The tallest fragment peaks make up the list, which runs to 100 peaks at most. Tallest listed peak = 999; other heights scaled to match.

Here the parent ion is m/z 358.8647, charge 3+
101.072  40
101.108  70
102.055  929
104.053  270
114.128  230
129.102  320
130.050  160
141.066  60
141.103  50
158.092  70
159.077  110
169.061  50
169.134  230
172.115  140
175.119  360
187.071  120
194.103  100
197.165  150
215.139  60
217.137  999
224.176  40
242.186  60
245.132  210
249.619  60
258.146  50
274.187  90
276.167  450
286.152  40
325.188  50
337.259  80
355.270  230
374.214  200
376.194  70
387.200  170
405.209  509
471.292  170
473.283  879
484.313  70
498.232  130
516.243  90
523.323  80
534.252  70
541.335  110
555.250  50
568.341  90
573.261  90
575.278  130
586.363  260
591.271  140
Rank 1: KLLEGEETR
Chance of being right: 0.99
Modifications: none
Molecular formula: C45H79N13O17
Theoretical neutral mass: 1073.5717 Da
Backbone bonds with an ion: 7 of 8
Observed mass: 1073.572 Da
Residues the ladder does not order: K1-L2
Peaks accounted for: 101.108 -> a1, 102.055 -> immonium E, 158.092 -> y1-NH3, 169.134 -> b3-H2O^2, 175.119 -> y1, 194.103 -> y3-H2O^2, 224.176 -> b2-H2O, 242.186 -> b2, 276.167 -> y2, 337.259 -> b3-H2O, 355.270 -> b3, 387.200 -> y3-H2O, 405.209 -> y3, 484.313 -> b4, 516.243 -> y4-H2O, 523.323 -> b5-H2O, 534.252 -> y4, 541.335 -> b5, 573.261 -> y5-H2O, 591.271 -> y5

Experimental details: The analysed material came from Mus musculus. Sample details: material: brain. Proteins were subjected to digestion with trypsin. Spectra were acquired on Q Exactive.